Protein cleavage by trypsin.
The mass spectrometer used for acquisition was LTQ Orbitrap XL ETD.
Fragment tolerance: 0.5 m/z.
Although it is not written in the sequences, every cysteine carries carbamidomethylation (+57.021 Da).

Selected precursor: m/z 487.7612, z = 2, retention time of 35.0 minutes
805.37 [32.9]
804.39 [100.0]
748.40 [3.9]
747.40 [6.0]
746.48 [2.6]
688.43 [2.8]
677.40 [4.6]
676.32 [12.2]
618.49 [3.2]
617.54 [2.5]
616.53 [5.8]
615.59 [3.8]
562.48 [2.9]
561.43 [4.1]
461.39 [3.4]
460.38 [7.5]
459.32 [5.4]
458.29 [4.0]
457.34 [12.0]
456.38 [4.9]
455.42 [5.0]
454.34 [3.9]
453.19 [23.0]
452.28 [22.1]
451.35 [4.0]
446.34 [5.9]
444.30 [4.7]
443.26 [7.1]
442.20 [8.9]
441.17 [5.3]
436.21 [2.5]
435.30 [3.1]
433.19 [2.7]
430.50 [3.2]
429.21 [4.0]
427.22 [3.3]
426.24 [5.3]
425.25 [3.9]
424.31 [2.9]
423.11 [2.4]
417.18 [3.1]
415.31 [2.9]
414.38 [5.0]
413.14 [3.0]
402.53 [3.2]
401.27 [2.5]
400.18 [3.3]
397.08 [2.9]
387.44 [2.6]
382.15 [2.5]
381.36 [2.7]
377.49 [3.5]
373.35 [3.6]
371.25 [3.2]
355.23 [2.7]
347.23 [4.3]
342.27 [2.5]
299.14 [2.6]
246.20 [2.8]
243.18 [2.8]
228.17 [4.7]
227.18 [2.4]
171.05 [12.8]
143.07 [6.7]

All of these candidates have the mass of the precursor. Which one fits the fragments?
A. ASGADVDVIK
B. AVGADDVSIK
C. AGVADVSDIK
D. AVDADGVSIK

Choose B, AVGADDVSIK.

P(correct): 0.99
Peaks accounted for: 143.07 (a2), 171.05 (b2), 228.17 (b3), 243.18 (y2-NH3), 299.14 (b4), 347.23 (y3), 446.34 (y4), 452.28 (y9^2), 561.43 (y5), 676.32 (y6), 677.40 (y6 isotope), 747.40 (y7), 804.39 (y8), 805.37 (y8 isotope)